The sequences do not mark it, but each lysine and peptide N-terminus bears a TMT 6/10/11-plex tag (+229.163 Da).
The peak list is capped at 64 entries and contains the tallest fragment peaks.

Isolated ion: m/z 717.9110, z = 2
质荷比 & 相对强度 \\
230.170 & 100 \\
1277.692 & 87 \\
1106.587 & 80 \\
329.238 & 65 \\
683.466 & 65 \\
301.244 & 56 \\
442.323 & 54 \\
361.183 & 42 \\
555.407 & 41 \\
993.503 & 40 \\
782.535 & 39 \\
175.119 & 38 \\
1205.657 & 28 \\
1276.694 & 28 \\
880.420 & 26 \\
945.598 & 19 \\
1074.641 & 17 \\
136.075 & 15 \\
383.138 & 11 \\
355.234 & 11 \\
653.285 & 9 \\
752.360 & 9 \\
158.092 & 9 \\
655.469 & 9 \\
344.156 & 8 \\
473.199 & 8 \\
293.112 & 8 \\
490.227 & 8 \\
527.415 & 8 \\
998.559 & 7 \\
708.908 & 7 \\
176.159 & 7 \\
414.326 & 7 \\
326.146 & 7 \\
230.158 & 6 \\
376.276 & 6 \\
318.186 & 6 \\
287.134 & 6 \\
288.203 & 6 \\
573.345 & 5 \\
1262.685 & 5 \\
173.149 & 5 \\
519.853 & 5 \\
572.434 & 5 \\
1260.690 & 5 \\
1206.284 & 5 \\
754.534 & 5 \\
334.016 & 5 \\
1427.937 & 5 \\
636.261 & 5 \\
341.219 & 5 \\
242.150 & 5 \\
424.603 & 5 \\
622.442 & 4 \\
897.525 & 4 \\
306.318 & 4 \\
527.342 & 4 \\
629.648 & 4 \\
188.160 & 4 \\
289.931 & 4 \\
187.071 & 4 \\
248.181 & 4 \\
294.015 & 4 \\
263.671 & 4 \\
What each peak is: 136.075 [Imm-Y] | 158.092 [y1-17] | 175.119 [y1] | 187.071 [internal EG] | 230.170 [cleaved tag] | 242.150 [internal IQ] | 287.134 [y2-17] | 293.112 [internal YE] | 301.244 [a1] | 329.238 [b1] | 341.219 [internal IQV] | 344.156 [y3-17] | 355.234 [internal LIQ] | 361.183 [y3] | 414.326 [a2] | 442.323 [b2] | 473.199 [y4-17] | 490.227 [y4] | 527.415 [a3] | 555.407 [b3] | 636.261 [y5-17] | 653.285 [y5] | 655.469 [a4] | 683.466 [b4] | 708.908 [p-18(2+)] | 752.360 [y6] | 782.535 [b5] | 880.420 [y7] | 945.598 [b6] | 993.503 [y8] | 1074.641 [b7] | 1106.587 [y9]
Suggested sequence: VLIQVYEGER - 0.99
Formula: C62[13C]4H108N15[15N]O19
Theoretical neutral mass: 1433.8081 Da
Matched intensity: 73%
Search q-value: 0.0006
Order not shown by the fragments: G8-E9

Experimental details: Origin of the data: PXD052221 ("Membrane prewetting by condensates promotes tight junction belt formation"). Sample source (organism): Canis lupus familiaris. Peptides were generated by digestion with trypsin. Acquisition was done on Orbitrap Fusion Lumos.